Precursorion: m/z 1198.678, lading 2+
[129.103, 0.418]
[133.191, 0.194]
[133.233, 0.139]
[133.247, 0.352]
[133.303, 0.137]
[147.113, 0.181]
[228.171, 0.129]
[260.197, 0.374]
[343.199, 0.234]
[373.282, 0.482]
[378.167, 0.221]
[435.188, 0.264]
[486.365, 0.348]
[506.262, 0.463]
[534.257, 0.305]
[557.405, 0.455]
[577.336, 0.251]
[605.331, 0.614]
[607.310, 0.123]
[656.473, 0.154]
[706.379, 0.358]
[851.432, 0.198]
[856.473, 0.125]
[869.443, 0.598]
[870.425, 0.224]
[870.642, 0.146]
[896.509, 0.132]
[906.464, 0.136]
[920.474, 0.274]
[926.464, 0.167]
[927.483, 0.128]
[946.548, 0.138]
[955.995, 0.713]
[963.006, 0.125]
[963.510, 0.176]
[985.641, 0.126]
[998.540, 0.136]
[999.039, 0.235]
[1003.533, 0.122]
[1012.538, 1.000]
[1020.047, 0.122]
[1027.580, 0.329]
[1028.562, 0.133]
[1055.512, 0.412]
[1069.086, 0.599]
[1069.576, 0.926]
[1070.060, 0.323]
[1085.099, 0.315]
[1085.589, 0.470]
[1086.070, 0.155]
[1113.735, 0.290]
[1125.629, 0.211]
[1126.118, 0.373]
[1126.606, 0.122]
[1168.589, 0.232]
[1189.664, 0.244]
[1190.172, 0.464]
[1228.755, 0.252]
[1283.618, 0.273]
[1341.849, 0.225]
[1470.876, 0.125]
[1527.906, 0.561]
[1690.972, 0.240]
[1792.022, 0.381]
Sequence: VKDYVTYGEIDKDTLVALILK [0.99]
Modified residues: none | Formula: C111H182N24O34 | Bond coverage: 17 of 20 | Species: Methanococcus maripaludis
Identified fragments: 1012.538 b18++ | 955.995 b17++ | 605.331 b5+ | 1069.086 b19++ | 869.443 b7+ | 1527.906 y14+ | 373.282 y3+ | 1190.172 p-NH3++ | 506.262 b4+ | 557.405 y5+ | 129.103 y1-H2O+ | 1055.512 b9+ | 1792.022 y16+ | 260.197 y2+ | 706.379 b6+ | 486.365 y4+ | 1027.580 y18++ | 1085.099 y19++ | 1113.735 y10+ | 920.474 b16++ | 1283.618 b11+ | 1228.755 y11+ | 577.336 a5+ | 1189.664 p-H2O++ | 1690.972 y15+ | 343.199 b3+ | 1168.589 b10+ | 1341.849 y12+ | 378.167 int DYV | 1125.629 b20++ | 851.432 b7-H2O+ | 147.113 y1+ | 926.464 b8+ | 656.473 y6+ | 896.509 y16++ | 228.171 b2+ | 985.641 y9+ | 1470.876 y13+ | 1003.533 b18-H2O++

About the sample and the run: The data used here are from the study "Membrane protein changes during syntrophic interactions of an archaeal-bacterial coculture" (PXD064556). Organisms in this study: Nitratidesulfovibrio vulgaris str. Hildenborough and Methanococcus maripaludis S2. Sample details: treatment: monoculture; material: whole cells; medium: CCMA medium, anaerobic, 37 °C; time: stationary phase. Proteins were proteolysed with trypsin. The peptide ions were fragmented by HCD; the mass spectrometer was Orbitrap Exploris 480.